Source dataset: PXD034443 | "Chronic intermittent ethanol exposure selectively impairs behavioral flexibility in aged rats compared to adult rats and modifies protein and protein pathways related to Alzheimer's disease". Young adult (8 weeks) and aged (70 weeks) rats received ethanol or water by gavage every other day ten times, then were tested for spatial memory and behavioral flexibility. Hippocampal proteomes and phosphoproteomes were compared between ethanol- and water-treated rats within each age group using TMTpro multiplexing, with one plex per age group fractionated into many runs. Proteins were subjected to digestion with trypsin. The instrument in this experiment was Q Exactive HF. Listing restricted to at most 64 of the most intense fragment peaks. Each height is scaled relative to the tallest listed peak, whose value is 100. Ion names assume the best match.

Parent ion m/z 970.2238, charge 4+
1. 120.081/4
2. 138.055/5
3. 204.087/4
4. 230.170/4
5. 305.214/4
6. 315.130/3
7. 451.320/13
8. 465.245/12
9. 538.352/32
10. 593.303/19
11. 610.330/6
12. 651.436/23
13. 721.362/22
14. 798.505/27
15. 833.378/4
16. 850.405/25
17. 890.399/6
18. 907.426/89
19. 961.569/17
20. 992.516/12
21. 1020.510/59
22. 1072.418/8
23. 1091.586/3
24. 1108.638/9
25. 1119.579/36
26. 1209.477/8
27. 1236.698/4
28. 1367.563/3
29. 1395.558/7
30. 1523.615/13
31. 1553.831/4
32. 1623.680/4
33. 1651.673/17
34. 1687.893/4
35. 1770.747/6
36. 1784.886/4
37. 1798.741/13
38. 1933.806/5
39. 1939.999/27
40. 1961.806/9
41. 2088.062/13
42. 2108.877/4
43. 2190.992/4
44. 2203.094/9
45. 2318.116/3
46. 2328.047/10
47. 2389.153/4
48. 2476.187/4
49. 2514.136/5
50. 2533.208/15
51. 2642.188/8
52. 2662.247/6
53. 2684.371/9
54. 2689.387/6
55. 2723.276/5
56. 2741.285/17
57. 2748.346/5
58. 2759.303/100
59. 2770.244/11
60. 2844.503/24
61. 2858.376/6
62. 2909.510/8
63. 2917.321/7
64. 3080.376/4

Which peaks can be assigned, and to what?
451.32 [y1], 538.35 [y2], 651.44 [y3], 798.51 [y4], 961.57 [y5], 1108.64 [y6], 1236.70 [y7], 1687.89 [y10], 2088.06 [y13], 2203.09 [y14], 2318.12 [y15], 2389.15 [y16], 2476.19 [y17], 2533.21 [y18], 2662.25 [y19], 2759.30 [y20], 2858.38 [y21], 465.25 [b1], 593.30 [b2], 721.36 [b3], 850.41 [b4], 907.43 [b5], 1020.51 [b6], 1119.58 [b7], 2190.99 [b17], 2328.05 [b18], 2514.14 [b19], 2642.19 [b20], 2770.24 [b21], 2917.32 [b22], 3080.38 [b23], 2741.29 [y20-H2O], 833.38 [b4-NH3], 890.40 [b5-NH3], 992.52 [a6], 1091.59 [a7], 315.13 [internal-QEG], 120.08 [imm. F], 305.21 [tag ion]

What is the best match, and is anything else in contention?
(tmtpro)-C(cam)QQEGLVPEGSADDERDHWQQFYFLSK(tmtpro)
Est. probability: 0.99
Runners-up: none in contention

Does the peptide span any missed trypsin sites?
1; cleavage was missed after R16.

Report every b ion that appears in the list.
b1, b2, b3, b4, b5, b6, b7, b17, b18, b19, b20, b21, b22 and b23.